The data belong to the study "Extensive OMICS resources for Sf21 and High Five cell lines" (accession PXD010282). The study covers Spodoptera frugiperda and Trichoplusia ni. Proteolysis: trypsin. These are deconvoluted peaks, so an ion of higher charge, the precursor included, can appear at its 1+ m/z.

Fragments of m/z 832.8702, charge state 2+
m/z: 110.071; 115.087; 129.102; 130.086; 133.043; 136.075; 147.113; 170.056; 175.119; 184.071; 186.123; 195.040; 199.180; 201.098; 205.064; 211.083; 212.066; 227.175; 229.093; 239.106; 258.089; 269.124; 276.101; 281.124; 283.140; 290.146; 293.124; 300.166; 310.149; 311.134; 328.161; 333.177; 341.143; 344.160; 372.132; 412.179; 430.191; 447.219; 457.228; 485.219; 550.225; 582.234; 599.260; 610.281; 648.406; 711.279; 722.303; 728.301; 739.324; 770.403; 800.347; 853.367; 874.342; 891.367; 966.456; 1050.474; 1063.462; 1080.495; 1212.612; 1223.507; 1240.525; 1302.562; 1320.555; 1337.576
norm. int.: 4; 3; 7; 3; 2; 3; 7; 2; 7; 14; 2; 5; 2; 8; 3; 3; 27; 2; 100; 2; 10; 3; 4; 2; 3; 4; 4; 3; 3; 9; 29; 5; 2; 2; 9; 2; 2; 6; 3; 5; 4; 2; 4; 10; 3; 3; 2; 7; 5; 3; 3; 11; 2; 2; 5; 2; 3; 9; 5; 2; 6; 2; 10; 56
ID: NNVPC[Carbamidomethyl]NLNEYNGEK
Certainty: 99%
Other candidates: none in contention
Chemical formula: C68H105N21O26S
Precursor mass error: -0.1 ppm
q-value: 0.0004
Measured neutral mass: 1663.726 Da
Stretches of unproven order: G12-E13
Matched peaks:
147.113 → y1
333.177 → y3
447.219 → y4
610.281 → y5
739.324 → y6
853.367 → y7
966.456 → y8
1080.495 → y9
1240.525 → y10
1337.576 → y11
229.093 → b2
328.161 → b3
129.102 → y1-H2O
130.086 → y1-NH3
430.191 → y4-NH3
722.303 → y6-NH3
1063.462 → y9-NH3
1223.507 → y10-NH3
1320.555 → y11-NH3
211.083 → b2-H2O
212.066 → b2-NH3
310.149 → b3-H2O
311.134 → b3-NH3
201.098 → a2
300.166 → a3
258.089 → int PC[Carbamidomethyl]
372.132 → int PC[Carbamidomethyl]N
485.219 → int PC[Carbamidomethyl]NL
599.260 → int PC[Carbamidomethyl]NLN
728.301 → int PC[Carbamidomethyl]NLNE
133.043 → immonium C(cam)
136.075 → immonium Y